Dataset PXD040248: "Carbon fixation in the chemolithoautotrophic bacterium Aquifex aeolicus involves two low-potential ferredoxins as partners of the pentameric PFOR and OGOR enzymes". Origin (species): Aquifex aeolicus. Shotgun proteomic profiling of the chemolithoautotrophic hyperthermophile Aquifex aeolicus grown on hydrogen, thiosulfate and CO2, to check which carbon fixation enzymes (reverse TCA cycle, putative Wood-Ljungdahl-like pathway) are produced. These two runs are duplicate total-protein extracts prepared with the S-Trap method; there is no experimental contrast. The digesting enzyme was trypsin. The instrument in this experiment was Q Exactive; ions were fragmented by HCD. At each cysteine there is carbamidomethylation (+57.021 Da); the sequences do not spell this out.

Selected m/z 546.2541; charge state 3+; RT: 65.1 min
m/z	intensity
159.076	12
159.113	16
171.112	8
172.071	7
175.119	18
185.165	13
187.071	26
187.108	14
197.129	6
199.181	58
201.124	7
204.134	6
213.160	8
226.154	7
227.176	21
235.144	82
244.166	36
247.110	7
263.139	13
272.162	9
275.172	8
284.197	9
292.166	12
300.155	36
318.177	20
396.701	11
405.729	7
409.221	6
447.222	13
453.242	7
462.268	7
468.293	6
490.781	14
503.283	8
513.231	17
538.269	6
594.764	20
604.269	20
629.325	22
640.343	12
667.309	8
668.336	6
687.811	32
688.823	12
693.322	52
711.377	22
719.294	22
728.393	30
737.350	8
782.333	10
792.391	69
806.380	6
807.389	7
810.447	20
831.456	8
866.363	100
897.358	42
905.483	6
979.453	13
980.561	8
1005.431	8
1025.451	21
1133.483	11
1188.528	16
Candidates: {"YVSVYKDDEEAYR": "99%"}
Modified residues: none
Formula: C73H105N17O26
Calculated monoisotopic mass: 1635.7417 Da
Precursor mass error: -0.7 ppm
Matched intensity: 26%
Bond coverage: 10 of 12
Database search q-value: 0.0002
Organism: Aquifex aeolicus
Specificity: one end was not made by the enzyme
Annotation:
mz,ion
175.12,y1
235.14,a2
263.14,b2
409.22,y3
513.23,y8^2
538.27,y4
594.76,y9^2
667.31,y5
687.81,y11^2
737.35,y12^2
782.33,y6
897.36,y7
1025.45,y8
1188.53,y9